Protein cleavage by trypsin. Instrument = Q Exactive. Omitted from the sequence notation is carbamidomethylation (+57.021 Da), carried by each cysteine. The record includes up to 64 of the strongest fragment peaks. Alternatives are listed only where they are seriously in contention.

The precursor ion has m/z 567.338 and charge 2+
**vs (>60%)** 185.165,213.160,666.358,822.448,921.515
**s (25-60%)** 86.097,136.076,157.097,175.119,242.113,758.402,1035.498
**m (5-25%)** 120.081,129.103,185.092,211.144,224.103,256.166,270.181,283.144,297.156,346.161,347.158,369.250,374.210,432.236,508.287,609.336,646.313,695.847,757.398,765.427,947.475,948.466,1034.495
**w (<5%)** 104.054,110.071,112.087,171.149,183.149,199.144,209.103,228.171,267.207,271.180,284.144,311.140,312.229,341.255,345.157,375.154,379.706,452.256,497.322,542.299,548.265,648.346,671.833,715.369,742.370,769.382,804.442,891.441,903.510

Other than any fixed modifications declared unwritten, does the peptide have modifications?
None.

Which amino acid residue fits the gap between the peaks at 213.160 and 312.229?
Observed 99.069, residue mass 99.068, matched to valine (V).

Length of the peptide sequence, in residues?
11 amino acid residues.

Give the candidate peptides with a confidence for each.
LVVGVGTGYLR
Chance of being right: 0.99
Not ruled out: none found

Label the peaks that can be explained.
185.165 → a2
213.160 → b2
822.448 → y8
921.515 → y9
666.358 → y6
86.097 → immonium L/I
175.119 → y1
136.076 → immonium Y
157.097 → int(VG)
765.427 → y7
609.336 → y5
369.250 → b4
508.287 → y4
256.166 → int(VVG)
129.103 → int(VG-CO)
374.210 → y7-H2O^2
341.255 → a4
171.149 → int(VV-CO)
452.256 → y9-H2O^2
112.087 → immonium R-NH3
648.346 → y6-H2O
199.144 → int(VV)
312.229 → b3
804.442 → y8-H2O
903.510 → y9-H2O
271.180 → y2-NH3

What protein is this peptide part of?
Dehydrogenase (FRAAL2449, Q0RMZ8), residues 108 to 118.

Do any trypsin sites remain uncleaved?
Zero.

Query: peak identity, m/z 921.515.
That peak, m/z 921.515, is y9: the last 9 residues (VGVGTGYLR), charge 1+.